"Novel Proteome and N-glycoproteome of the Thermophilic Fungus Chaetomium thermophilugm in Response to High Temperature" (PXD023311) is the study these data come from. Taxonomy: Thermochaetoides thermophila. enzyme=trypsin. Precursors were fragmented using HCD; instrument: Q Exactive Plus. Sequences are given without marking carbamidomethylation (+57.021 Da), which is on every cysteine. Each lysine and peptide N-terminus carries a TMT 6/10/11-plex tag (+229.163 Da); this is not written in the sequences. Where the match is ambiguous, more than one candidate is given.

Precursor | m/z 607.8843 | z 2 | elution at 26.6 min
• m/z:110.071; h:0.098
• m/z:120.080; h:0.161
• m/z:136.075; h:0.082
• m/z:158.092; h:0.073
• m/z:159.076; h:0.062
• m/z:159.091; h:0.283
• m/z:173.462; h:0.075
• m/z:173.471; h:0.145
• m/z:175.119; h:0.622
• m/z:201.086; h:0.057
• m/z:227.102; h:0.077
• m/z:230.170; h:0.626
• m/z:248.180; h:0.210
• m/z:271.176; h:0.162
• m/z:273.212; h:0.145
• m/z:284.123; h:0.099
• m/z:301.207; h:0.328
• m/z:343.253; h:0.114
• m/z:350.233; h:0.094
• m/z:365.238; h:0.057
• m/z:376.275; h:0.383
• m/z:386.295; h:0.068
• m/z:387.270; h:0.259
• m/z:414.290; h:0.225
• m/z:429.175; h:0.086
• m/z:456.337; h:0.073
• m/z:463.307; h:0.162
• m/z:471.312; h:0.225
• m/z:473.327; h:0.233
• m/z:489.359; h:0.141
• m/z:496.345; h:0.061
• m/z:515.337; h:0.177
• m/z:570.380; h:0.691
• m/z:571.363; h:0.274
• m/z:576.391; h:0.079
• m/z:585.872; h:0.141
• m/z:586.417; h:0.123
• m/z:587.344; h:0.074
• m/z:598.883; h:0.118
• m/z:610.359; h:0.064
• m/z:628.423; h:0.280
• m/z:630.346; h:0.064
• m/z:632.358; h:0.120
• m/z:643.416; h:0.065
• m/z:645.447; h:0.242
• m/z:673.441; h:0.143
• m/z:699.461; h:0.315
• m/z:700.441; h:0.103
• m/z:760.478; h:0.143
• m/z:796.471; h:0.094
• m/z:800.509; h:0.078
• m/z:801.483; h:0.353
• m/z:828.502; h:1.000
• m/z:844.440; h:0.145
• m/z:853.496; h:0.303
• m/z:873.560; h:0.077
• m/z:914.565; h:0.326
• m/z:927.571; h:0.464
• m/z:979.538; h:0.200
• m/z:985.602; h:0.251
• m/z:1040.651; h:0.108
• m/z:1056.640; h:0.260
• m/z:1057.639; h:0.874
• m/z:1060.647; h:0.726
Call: AITIAEVIR
How sure: 99%
Modified residues: only the fixed ones; Theoretical neutral mass: 1213.7597 Da; Precursor mass error: -4.7 ppm; Explained intensity: 42%; Backbone bonds with an ion: 8 of 8; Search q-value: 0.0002; Protein match: DNA/RNA-binding protein Alba-like domain-containing protein (CTHT_0045920, G0S9H6); Protein positions: 126-134; Measured neutral mass: 1213.754 Da
Fragment annotation: 158.092 is y(1)-NH3; 175.119 is y(1); 230.170 is whole tag; 271.176 is y(2)-NH3; 273.212 is a(1); 301.207 is b(1); 386.295 is a(2); 387.270 is y(3); 414.290 is b(2); 515.337 is b(3); 587.344 is y(5); 598.883 is precursor-H2O++; 628.423 is b(4); 699.461 is b(5); 700.441 is y(6); 800.509 is a(6); 801.483 is y(7); 828.502 is b(6); 914.565 is y(8); 927.571 is b(7); 1040.651 is b(8)